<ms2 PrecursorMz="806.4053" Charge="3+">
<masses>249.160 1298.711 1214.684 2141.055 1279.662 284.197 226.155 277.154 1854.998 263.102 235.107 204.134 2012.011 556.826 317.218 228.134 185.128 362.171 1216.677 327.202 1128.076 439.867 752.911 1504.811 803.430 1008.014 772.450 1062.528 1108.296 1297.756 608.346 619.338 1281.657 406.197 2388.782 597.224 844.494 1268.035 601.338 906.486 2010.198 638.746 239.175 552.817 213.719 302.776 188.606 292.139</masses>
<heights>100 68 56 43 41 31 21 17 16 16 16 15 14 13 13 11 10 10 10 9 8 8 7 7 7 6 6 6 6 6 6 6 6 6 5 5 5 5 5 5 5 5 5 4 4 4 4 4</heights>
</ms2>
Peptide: YIESDGFTPKPAFW[Dioxidation]TNTLLGK
Posterior probability: 35%
Other possibilities: none found
Neutral mass: 2416.194 Da
Assignments: y2 (204.134), int. PK (226.155), a2 (249.160), b2 (277.154), int. LLG (284.197), y3 (317.218), int. TPK (327.202), b3 (406.197), y13²⁺ (752.911), y14²⁺ (803.430), y11 (1279.662), y13 (1504.811), y18 (2012.011), y19 (2141.055)

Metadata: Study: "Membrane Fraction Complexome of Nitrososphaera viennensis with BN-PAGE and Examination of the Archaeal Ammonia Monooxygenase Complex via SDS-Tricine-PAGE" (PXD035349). The sample comes from Nitrososphaera viennensis EN76. Recorded for this sample: strain: EN76; material: membrane fraction; medium: freshwater medium with ammonium chloride and pyruvate; setting: continuous bioreactor culture; extract: n-dodecyl-beta-D-maltoside solubilised membrane proteins, gel bands. Protease used: trypsin. The mass spectrometer used for acquisition was Q Exactive HF. Fragment m/z values are singly charged equivalents where a charge could be assigned, and as recorded otherwise.